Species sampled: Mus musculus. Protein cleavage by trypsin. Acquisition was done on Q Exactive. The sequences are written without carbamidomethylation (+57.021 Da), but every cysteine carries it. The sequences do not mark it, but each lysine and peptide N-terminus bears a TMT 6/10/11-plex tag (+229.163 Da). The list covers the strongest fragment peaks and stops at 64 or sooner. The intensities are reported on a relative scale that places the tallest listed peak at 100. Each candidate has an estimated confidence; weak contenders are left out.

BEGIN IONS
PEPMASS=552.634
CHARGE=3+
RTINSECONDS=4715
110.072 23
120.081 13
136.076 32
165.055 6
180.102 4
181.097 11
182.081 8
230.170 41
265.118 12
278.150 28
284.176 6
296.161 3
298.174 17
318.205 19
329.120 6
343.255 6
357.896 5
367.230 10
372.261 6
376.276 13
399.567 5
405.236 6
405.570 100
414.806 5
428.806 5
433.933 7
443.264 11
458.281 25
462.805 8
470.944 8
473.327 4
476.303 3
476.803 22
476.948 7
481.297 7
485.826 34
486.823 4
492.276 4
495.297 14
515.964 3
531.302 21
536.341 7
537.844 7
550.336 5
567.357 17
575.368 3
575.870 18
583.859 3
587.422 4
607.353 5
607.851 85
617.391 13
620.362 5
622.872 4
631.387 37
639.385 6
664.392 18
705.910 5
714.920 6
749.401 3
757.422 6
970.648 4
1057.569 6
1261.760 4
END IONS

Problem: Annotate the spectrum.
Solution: {"y1 +Y": 182.08, "y2 +M(ox)": 329.12, "b1 +L": 343.26, "b2 +D": 458.28, "b3++ +H": 298.17, "b4++ +K": 476.80, "b5++ +F": 550.34, "b6++ +D": 607.85, "b7++ +L": 664.39, "y2-CH4SO": 265.12, "p-CH4SO+++": 531.30, "internal KFD": 620.36, "internal DHKF": 757.42, "H immonium": 110.07, "F immonium": 120.08, "Y immonium": 136.08, "whole tag": 230.17}

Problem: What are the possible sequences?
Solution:
1. LDHKFDLM(ox)Y: 99%

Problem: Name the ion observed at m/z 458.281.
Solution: The signal at m/z 458.281 is annotated b2: the first 2 residues (LD), charge 1+.